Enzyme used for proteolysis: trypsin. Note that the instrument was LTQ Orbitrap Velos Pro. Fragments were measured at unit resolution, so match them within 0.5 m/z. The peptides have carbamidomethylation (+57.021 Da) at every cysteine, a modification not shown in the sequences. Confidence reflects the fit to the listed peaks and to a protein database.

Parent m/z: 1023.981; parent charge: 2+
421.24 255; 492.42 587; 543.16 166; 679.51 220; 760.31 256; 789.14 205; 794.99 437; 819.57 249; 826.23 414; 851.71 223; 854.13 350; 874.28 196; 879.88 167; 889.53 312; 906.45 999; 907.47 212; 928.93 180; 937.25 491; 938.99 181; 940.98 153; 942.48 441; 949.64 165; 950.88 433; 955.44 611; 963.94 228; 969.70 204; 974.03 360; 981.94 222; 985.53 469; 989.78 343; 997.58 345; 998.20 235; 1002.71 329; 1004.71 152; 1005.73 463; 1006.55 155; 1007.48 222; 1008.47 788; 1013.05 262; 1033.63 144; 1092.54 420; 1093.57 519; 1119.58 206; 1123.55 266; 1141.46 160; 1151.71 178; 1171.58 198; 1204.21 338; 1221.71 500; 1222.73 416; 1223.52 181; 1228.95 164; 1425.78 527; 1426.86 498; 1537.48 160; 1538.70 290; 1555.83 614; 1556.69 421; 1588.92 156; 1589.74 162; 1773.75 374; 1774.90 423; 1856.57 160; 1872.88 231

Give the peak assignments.
421.24: y3; 492.42: y4; 679.51: b6; 794.99: y14 2+; 819.57: y7; 826.23: b7; 851.71: y15 2+; 906.45: y8; 907.47: y8 iso1; 955.44: b8; 1005.73: y9; 1006.55: y9 iso1; 1092.54: y10; 1123.55: b10-H2O; 1141.46: b10; 1221.71: y11; 1222.73: y11 iso1; 1425.78: y13; 1426.86: y13 iso1; 1555.83: b14; 1556.69: b14 iso1; 1588.92: y14; 1589.74: y14 iso1; 1773.75: b16; 1774.90: b16 iso1; 1872.88: b17

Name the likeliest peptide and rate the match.
DDDLYGFESVSDLVAFVR - 0.99

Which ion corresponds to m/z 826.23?
m/z 826.23 is labelled b7, which refers to the first 7 residues (DDDLYGF), charge 1+.

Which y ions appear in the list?
y3, y4, y7, y8, y9, y10, y11, y13, y14 and y15.

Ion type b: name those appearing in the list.
b6, b7, b8, b10, b14, b16 and b17.